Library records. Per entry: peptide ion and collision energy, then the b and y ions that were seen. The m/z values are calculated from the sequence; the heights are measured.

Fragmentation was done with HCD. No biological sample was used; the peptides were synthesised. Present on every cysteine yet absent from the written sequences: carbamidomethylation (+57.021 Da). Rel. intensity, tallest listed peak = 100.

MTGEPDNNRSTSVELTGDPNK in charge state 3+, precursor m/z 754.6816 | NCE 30
922.443 100 "y17^2+"
358.208 60 "y3"
1015.475 50 "y19^2+"
233.095 24 "b2"
1065.999 20 "y20^2+"
419.159 13 "b4"
816.403 12 "y15^2+"
631.305 11 "y6"
530.257 10 "y5"
744.389 9 "y7"
873.431 9 "y8"
290.117 8 "b3"
261.156 6 "y2"
986.964 4 "y18^2+"
473.235 3 "y4"
873.916 3 "y16^2+"
1059.532 3 "y10"
147.113 1 "y1"
1160.579 1 "y11"

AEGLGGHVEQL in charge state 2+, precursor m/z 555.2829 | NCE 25
201.087 100 "b2"
909.479 99 "y9"
739.373 75 "y7"
258.108 59 "b3"
489.736 40 "b10^2+"
850.405 39 "b9"
978.464 25 "b10"
371.193 22 "b4"
132.102 19 "y1"
260.160 19 "y2"
721.363 15 "b8"
455.243 12 "y9^2+"
852.457 11 "y8"
682.352 9 "y6"
519.764 8 "y10^2+"
622.294 6 "b7"
425.706 5 "b9^2+"
389.203 4 "y3"
428.214 3 "b5"
625.330 3 "y5"
488.271 2 "y4"
1038.521 2 "y10"
426.732 1 "y8^2+"

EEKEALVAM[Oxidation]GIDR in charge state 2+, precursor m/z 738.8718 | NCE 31
678.324 100 "y6"
777.392 87 "y7"
961.514 75 "y9"
890.476 59 "y8"
1090.556 57 "y10"
175.119 53 "y1"
609.829 43 "y11^2+"
516.230 32 "b4"
460.251 30 "y4"
607.287 28 "y5"
587.267 25 "b5"
700.351 16 "b6"
290.146 14 "y2"
674.350 11 "y12^2+"
799.420 11 "b7"
259.092 10 "b2"
387.187 9 "b3"
403.230 3 "y3"

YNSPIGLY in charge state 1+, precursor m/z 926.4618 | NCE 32
562.324 100 "y5"
278.114 59 "b2"
365.146 57 "b3"
649.356 33 "y6"
182.081 24 "y1"
462.198 15 "b4"
745.388 14 "b7"
632.304 12 "b6"
352.187 10 "y3"
295.165 8 "y2"
465.271 8 "y4"
575.282 8 "b5"

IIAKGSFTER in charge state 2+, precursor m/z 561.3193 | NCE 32
696.331 100 "y6"
895.463 98 "y8"
448.235 61 "y8^2+"
227.175 39 "b2"
412.717 32 "y7^2+"
824.426 32 "y7"
504.777 31 "y9^2+"
175.119 18 "y1"
639.310 11 "y5"
298.213 7 "b3"
1008.547 5 "y9"
405.209 2 "y3"
304.162 1 "y2"
426.307 1 "b4"
483.329 1 "b5"

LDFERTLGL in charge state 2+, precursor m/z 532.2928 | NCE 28
835.467 100 "y7"
950.494 65 "y8"
229.118 38 "b2"
875.462 34 "b7"
189.123 33 "y2"
688.399 28 "y6"
932.484 20 "b8"
559.356 16 "y5"
418.237 15 "y7^2+"
132.102 14 "y1"
762.378 14 "b6"
661.330 4 "b5"
302.207 3 "y3"
376.187 3 "b3"
381.693 3 "b6^2+"
466.745 3 "b8^2+"
438.235 2 "b7^2+"

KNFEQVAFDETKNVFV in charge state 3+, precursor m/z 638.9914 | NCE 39
118.086 100 "y1"
647.315 92 "b5"
265.155 81 "y2"
746.383 75 "b6"
817.420 42 "b7"
243.145 33 "b2"
519.256 33 "b4"
776.376 29 "b13^2+"
390.214 25 "b3"
324.161 23 "b5^2+"
964.489 15 "b8"
1079.516 12 "b9"
606.361 10 "y5"
707.409 10 "y6"
1309.606 10 "b11"
1208.558 8 "b10"
373.695 6 "b6^2+"
951.478 6 "y8"
409.214 4 "b7^2+"
540.261 4 "b9^2+"